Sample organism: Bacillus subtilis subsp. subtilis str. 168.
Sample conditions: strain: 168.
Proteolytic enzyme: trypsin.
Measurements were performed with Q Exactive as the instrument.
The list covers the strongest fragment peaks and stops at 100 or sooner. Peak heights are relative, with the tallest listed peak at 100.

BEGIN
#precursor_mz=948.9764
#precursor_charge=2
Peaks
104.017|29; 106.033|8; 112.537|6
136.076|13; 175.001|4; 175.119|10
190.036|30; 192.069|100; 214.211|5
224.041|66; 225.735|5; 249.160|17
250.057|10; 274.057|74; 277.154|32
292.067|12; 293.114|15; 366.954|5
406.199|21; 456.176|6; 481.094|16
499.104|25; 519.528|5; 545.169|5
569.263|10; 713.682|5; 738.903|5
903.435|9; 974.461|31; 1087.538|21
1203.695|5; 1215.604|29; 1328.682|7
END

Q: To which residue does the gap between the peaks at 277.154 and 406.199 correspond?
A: For a gap of 129.045, the match is glutamate (E), with residue mass 129.043.

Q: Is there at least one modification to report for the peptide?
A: None.

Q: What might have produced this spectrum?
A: LYEYIQLAQNQTQER (confidence 0.99)

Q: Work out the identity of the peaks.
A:
175.119: y1
903.435: y7
974.461: y8
1087.538: y9
1215.604: y10
1328.682: y11
277.154: b2
406.199: b3
569.263: b4
249.160: a2
456.176: int YEY
136.076: immonium Y

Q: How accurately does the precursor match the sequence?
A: Referenced to the computed m/z of 948.9761, the error is +0.3 ppm.

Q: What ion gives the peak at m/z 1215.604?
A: m/z 1215.604 is labelled y10, which refers to the last 10 residues (QLAQNQTQER), charge 1+.

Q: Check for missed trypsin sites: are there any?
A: The peptide contains none.

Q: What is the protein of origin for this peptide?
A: Replicative helicase loading/DNA remodeling protein DnaD (dnaD, P39787), residues 106 to 120.